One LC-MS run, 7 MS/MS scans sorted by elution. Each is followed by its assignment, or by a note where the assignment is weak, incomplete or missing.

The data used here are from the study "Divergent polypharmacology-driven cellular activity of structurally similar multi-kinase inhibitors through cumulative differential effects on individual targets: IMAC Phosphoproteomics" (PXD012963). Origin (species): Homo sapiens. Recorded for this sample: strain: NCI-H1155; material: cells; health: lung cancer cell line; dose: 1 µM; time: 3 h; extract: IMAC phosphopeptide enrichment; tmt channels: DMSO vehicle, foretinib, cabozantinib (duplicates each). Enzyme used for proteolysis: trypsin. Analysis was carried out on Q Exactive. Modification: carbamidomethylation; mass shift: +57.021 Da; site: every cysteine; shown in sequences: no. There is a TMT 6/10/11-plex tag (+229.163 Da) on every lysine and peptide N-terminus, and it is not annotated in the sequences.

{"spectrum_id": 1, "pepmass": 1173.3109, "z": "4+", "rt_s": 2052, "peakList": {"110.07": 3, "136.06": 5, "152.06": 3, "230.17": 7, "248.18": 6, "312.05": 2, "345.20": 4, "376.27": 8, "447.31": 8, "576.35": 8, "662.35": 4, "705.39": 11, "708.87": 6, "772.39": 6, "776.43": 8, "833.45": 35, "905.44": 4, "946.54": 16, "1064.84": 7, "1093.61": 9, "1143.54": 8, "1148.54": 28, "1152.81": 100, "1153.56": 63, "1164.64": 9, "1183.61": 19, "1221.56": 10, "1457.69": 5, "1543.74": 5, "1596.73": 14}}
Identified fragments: 833.45 = y6; 1183.61 = b16(2+); 946.54 = y7; 705.39 = y4; 1093.61 = y8; 1164.64 = y9; 776.43 = y5; 447.31 = y2; 576.35 = y3; 376.27 = y1; 230.17 = whole tag; 708.87 = y11(2+); 772.39 = b11(2+); 662.35 = b9-H2O(2+); 345.20 = b1; 110.07 = imm H
Call: DRVHHEPQLSDKVHNDAQS[Phospho]FDYDHDAFLGAEEAK picked at isotope +2 (prob. 0.65); alternatively DRVHHEPQLSDKVHNDAQ[Deamidated]S[Phospho]FDYDHDAFLGAEEAK picked at isotope +1 (prob. 0.15); alternatively DRVHHEPQLSDKVHNDAQSFDY[Phospho]DHDAFLGAEEAK picked at isotope +2 (prob. 0.05)
Protein match: Calumenin (CALU, O43852); Protein positions: 26-59

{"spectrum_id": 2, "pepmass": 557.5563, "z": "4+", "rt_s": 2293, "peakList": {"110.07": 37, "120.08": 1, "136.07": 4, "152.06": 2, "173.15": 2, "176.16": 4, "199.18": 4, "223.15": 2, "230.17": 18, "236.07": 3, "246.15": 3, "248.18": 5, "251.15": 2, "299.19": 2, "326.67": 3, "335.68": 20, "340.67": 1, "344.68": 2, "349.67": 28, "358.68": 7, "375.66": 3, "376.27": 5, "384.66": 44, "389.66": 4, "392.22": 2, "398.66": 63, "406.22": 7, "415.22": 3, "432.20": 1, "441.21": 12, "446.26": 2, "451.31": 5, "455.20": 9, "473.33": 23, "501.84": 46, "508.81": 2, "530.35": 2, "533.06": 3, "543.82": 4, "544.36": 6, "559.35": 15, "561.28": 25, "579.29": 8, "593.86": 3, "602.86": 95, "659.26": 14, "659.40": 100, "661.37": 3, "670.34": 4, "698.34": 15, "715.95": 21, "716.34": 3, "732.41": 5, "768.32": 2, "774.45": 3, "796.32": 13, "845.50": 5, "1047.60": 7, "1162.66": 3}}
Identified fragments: 659.40 = y8(2+); 602.86 = y7(2+); 398.66 = b4(2+); 501.84 = y5(2+); 110.07 = imm H; 349.67 = b4-H3PO4(2+); 561.28 = b3-H3PO4; 473.33 = y2; 715.95 = y9(2+); 230.17 = whole tag; 698.34 = b4-H3PO4; 559.35 = y6(2+); 659.26 = b3; 796.32 = b4; 455.20 = b5(2+); 406.22 = b5-H3PO4(2+); 544.36 = y3; 376.27 = y1; 451.31 = y4(2+); 389.66 = b4-H2O(2+); 661.37 = SDTK internal; 593.86 = y7-H2O(2+); 768.32 = a4; 446.26 = b2-H3PO4; 530.35 = TKA internal; 251.15 = HL internal; 223.15 = HL-CO internal; 120.08 = imm F
Call: S[Phospho]FDHLISDTKAPK picked at isotope +1 (prob. 0.99)
Modifications: phosphorylation on S1; Protein match: Neurofibromin (NF1, P21359); Protein positions: 2543-2555; Order taken from the database: S1-D3

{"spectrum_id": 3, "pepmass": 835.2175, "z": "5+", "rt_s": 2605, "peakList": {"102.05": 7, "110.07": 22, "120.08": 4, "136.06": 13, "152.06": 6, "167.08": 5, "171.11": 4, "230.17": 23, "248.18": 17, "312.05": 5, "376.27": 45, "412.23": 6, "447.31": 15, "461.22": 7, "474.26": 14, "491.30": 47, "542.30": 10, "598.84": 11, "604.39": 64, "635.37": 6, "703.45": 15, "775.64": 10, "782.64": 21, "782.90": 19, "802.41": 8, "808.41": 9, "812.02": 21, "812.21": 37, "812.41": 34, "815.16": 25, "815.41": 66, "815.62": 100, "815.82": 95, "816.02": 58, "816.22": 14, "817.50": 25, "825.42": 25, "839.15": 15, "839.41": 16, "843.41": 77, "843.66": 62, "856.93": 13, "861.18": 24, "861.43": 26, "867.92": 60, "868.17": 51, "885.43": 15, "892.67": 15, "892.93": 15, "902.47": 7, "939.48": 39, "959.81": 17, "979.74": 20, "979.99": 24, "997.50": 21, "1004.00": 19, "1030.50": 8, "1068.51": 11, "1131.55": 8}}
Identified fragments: 604.39 = y3; 491.30 = y2; 376.27 = y1; 939.48 = b12(2+); 817.50 = y5; 825.42 = b10(2+); 230.17 = whole tag; 110.07 = imm H; 1004.00 = b13(2+); 703.45 = y4; 1068.51 = b14(2+); 598.84 = y8(2+); 542.30 = y7(2+); 1131.55 = b16-H3PO4(2+); 1030.50 = b7-H2O; 102.05 = imm E; 120.08 = imm F
Call: EFEENGLEKDLDEEGS[Phospho]EKELHENVLDK picked at isotope +1 (prob. 0.90)
Modifications: phosphorylation on S16; Protein match: 17S U2 SnRNP complex component HTATSF1 (HTATSF1, O43719); Protein positions: 564-590; Order taken from the database: E1-D10, L11-D12, G15-E19, H21-E22

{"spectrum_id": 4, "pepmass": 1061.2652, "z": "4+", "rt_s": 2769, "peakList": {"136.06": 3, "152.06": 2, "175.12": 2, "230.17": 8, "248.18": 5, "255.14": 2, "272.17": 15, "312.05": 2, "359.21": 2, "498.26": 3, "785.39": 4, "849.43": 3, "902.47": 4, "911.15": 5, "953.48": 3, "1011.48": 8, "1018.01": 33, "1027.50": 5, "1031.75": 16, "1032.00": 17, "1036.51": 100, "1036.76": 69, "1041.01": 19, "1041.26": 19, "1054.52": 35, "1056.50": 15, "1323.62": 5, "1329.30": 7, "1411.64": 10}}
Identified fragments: 1054.52 = y16(2+); 1018.01 = b15-H3PO4(2+); 1056.50 = p-NH3(4+); 272.17 = y2; 1411.64 = y12; 1011.48 = y8; 230.17 = whole tag; 1323.62 = b29(3+); 785.39 = y6; 849.43 = b6; 498.26 = y4; 255.14 = y2-NH3; 175.12 = y1; 359.21 = b1
Call: EGTAFNISSWDKNGS[Phospho]PNKQPSSEPEWTPEPR picked at isotope +2 (prob. 0.40); alternatively EGTAFNIS[Phospho]SWDKN[Deamidated]GSPNKQPSSEPEWTPEPR picked at isotope +1 (prob. 0.25); alternatively EGTAFNIS[Phospho]SWDKNGSPNKQPSSEPEWTPEPR picked at isotope +2 (prob. 0.10); alternatively EGTAFNISS[Phospho]WDKNGSPNKQPSSEPEWTPEPR picked at isotope +2 (prob. 0.10)
Protein match: Protein PRRC2B (PRRC2B, Q5JSZ5); Protein positions: 893-923

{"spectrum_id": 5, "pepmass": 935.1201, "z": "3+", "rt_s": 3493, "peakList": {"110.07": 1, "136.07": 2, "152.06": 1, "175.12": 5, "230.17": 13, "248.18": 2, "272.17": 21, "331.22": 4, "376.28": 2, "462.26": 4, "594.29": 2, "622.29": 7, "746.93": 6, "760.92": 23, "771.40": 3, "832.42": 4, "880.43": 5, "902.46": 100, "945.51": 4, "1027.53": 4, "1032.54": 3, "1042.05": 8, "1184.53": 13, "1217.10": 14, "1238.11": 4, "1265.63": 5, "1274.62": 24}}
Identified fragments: 760.92 = b9(2+); 272.17 = y2; 1217.10 = b17-H3PO4(2+); 230.17 = whole tag; 1184.53 = y10-H3PO4; 1042.05 = y16-H3PO4(2+); 622.29 = b3; 175.12 = y1; 1265.63 = b18-H3PO4(2+); 880.43 = y13-H3PO4(2+); 1027.53 = b14(2+); 832.42 = b5; 331.22 = b1; 462.26 = b2; 945.51 = b6; 1032.54 = b7; 771.40 = y11-H3PO4(2+); 594.29 = a3
Call: TMCPLLSMKPGEYSYFS[Phospho]PR picked at isotope +1 (prob. 0.95); alternatively TMCPLLSMKPGEYS[Phospho]YFSPR picked at isotope +1 (prob. 0.05)
Positional isomers that this scan does not fully resolve.
Modifications: phosphorylation on S17; Protein match: Condensin complex subunit 2 (NCAPH, Q15003); Protein positions: 416-434; Order taken from the database: P4-L5, M8-K9, P10-S14, Y15-S17

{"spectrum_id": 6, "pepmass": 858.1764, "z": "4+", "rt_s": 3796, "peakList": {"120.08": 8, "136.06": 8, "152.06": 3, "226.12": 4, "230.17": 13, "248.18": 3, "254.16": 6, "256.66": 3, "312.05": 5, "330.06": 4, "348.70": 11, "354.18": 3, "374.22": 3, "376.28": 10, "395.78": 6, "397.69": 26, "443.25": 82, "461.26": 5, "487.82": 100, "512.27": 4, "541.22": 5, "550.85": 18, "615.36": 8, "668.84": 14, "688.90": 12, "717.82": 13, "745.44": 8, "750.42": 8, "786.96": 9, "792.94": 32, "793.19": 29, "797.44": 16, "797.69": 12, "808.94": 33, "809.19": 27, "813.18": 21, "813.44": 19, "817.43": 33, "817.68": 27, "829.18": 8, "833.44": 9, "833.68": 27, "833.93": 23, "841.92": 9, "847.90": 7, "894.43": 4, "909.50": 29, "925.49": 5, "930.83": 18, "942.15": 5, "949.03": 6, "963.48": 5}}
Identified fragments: 487.82 = y5(2+); 443.25 = y8(3+); 833.68 = p-H3PO4(4+)+i; 397.69 = b5(2+); 833.93 = p-H3PO4(4+)+2i; 550.85 = y7-H3PO4(2+); 668.84 = b11-H3PO4(2+); 717.82 = b11(2+); 230.17 = whole tag; 688.90 = y9-H3PO4(2+); 348.70 = b5-H3PO4(2+); 376.28 = y1; 833.44 = p-H3PO4(4+); 120.08 = imm F; 745.44 = y10-H3PO4(2+); 615.36 = y8-H3PO4(2+); 847.90 = b13(2+); 254.16 = PR internal; 949.03 = y13-H3PO4(2+); 395.78 = y3(2+); 541.22 = b3; 963.48 = y21(3+); 512.27 = b8-H3PO4(2+); 374.22 = b2
Call: SGS[Phospho]PRPTEPTDFLM[Oxidation]LFEGS[Phospho]PSGKK picked at isotope +1 (prob. 0.95)
Modifications: phosphorylation on S3, oxidation on M14 and phosphorylation on S19; Protein match: Centrosomal protein of 131 kDa (CEP131, Q9UPN4); Protein positions: 87-110; Order taken from the database: S1-G2, P4-R5, P6-D11, F12-L13, M14-F16, E17-S19, P20-S21, G22-K23

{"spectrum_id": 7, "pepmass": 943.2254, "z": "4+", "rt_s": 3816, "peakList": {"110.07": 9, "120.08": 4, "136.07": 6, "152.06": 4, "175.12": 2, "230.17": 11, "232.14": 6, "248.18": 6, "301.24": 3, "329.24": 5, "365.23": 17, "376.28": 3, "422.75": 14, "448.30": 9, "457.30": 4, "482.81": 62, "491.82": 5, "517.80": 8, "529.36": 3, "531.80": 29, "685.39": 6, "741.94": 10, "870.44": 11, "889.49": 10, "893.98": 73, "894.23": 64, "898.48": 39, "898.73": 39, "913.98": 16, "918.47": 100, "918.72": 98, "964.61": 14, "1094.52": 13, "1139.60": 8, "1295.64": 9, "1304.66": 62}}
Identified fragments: 1304.66 = y23-H3PO4(2+); 482.81 = b7-H3PO4(2+); 531.80 = b7(2+); 365.23 = y5-H3PO4(2+); 422.75 = y6-H3PO4(2+); 964.61 = b7-H3PO4; 1094.52 = y19-H3PO4(2+); 230.17 = whole tag; 741.94 = b11(2+); 448.30 = b6(2+); 685.39 = b10(2+); 232.14 = y2; 329.24 = b1; 120.08 = imm F; 529.36 = b3; 301.24 = a1; 175.12 = y1
Call: VLSPLRS[Phospho]PPLIGSESAYESFLSADDKAS[Phospho]GR picked at isotope +2 (prob. 0.85)
Modifications: phosphorylation on S7 and phosphorylation on S28; Protein match: Microtubule-associated protein 1B (MAP1B, P46821); Protein positions: 1394-1423; Order taken from the database: L2-S3, P4-R6, P8-L10, G12-S28